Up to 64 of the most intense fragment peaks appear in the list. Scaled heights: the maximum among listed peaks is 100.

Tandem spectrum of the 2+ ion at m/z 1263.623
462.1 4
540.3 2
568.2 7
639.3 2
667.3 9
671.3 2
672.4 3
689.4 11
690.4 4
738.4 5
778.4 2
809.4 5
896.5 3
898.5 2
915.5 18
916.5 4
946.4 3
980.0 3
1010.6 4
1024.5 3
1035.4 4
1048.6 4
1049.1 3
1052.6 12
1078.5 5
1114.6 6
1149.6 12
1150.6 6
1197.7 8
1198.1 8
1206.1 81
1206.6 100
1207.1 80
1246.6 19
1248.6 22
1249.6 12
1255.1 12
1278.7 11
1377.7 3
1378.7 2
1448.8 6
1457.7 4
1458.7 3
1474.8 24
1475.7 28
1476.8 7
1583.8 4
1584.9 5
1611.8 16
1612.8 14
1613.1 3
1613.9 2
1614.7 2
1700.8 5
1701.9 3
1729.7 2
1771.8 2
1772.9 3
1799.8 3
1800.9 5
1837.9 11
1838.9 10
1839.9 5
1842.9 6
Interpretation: DLAMHVAASRPEVAYPEQVSAER - 99%
PTMs: none; Formula: C108H172N32O36S; Monoisotopic mass: 2525.2333 Da; Matched intensity: 50%; Neutral mass: 2525.231 Da; Stretches of unproven order: L2-M4, P11-E12, V13-A14, P16-E17, Q18-V19, S20-R23
Matched peaks:
462.1 4 y4
540.3 2 a5
568.2 7 b5
639.3 2 a6
667.3 9 b6
671.3 2 y6-H2O
672.4 3 y6-NH3
689.4 11 y6
690.4 4 y6 13C
738.4 5 b7
778.4 2 unassigned
809.4 5 b8
896.5 3 b9
898.5 2 y8-NH3
915.5 18 y8
916.5 4 y8 13C
946.4 3 unassigned
980.0 3 y18++
1010.6 4 unassigned
1024.5 3 unassigned
1035.4 4 b10-NH3
1048.6 4 y19++
1049.1 3 unassigned
1052.6 12 b10
1078.5 5 y9
1114.6 6 unassigned
1149.6 12 y10 or b11
1150.6 6 unassigned
1197.7 8 unassigned
1198.1 8 unassigned
1206.1 81 y22++
1206.6 100 unassigned
1207.1 80 unassigned
1246.6 19 unassigned
1248.6 22 y11
1249.6 12 y11 13C
1255.1 12 unassigned
1278.7 11 b12
1377.7 3 unassigned
1378.7 2 unassigned
1448.8 6 b14
1457.7 4 y13-NH3
1458.7 3 y13-NH3 13C
1474.8 24 y13
1475.7 28 unassigned
1476.8 7 unassigned
1583.8 4 a15
1584.9 5 unassigned
1611.8 16 b15
1612.8 14 unassigned
1613.1 3 unassigned
1613.9 2 unassigned
1614.7 2 unassigned
1700.8 5 y15-NH3
1701.9 3 y15-NH3 13C
1729.7 2 unassigned
1771.8 2 y16-NH3
1772.9 3 y16-NH3 13C
1799.8 3 unassigned
1800.9 5 unassigned
1837.9 11 b17
1838.9 10 b17 13C
1839.9 5 unassigned
1842.9 6 y17-NH3

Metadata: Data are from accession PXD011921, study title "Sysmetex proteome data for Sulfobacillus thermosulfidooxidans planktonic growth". Sample conditions: organism: Sulfobacillus thermosulfidooxidans; strain: DSM 9293; genome: GCF_900176145.1; material: planktonic cells. Enzyme: trypsin. Spectra from LTQ Orbitrap Elite. Fragment m/z values are accurate only to about 0.5.